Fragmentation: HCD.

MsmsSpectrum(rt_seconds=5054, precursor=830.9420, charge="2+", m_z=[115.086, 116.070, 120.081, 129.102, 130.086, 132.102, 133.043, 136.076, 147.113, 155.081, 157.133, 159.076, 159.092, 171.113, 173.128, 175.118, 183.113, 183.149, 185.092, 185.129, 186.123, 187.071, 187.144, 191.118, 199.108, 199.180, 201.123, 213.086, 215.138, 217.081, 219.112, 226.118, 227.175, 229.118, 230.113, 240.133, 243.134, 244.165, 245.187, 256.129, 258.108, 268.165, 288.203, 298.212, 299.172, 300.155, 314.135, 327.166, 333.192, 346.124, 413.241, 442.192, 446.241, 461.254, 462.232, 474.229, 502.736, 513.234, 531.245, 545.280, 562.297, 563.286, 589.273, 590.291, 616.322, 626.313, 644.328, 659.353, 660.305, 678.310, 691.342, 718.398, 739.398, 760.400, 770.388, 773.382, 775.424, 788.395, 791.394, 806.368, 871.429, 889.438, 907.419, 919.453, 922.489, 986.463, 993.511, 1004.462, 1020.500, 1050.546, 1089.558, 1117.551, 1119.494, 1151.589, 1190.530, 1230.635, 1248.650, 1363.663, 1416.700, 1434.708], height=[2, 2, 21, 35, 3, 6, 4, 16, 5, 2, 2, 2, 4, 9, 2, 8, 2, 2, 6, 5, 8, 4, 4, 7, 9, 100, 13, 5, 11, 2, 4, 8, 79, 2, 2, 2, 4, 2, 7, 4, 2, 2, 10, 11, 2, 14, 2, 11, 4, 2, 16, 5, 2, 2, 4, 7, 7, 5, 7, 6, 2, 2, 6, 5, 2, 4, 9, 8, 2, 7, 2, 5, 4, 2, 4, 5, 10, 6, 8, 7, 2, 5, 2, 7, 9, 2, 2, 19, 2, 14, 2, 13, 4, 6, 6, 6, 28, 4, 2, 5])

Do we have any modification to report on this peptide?
No.

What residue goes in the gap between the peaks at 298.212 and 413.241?
The two peaks differ by 115.029; this matches aspartate (D), residue mass 115.027.

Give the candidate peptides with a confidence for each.
LLADPTGAFGKETDLL (high)

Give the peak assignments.
120.081 F immonium, 132.102 y1, 157.133 internal LA-CO, 159.076 internal TG, 171.113 internal PT-CO, 185.092 internal DP-CO, 185.129 internal LA, 186.123 internal GK, 187.071 internal AD, 191.118 internal AF-CO, 199.108 internal PT, 199.180 a2, 201.123 internal DL-CO, 213.086 internal DP, 217.081 internal TD, 219.112 internal AF, 227.175 b2, 229.118 internal DL, 230.113 internal TGA, 245.187 y2, 256.129 internal PTG, 298.212 b3, 300.155 internal LAD, 314.135 internal DPT, 327.166 internal PTGA, 333.192 internal FGK, 346.124 internal ETD, 413.241 b4, 461.254 y4, 462.232 internal FGKE, 718.398 y6, 739.398 b8, 775.424 y7, 922.489 y8, 993.511 y9, 1050.546 y10, 1151.589 y11, 1230.635 y12-H2O, 1248.650 y12, 1363.663 y13, 1416.700 b14, 1434.708 y14

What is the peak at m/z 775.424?
The peak at m/z 775.424 comes from y7, that is, the last 7 residues (GKETDLL), charge 1+.

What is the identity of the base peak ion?
The peak at m/z 199.180 is assigned to a2, which represents the first 2 residues (LL), charge 1+, minus CO.

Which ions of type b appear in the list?
b2, b3, b4, b8 and b14.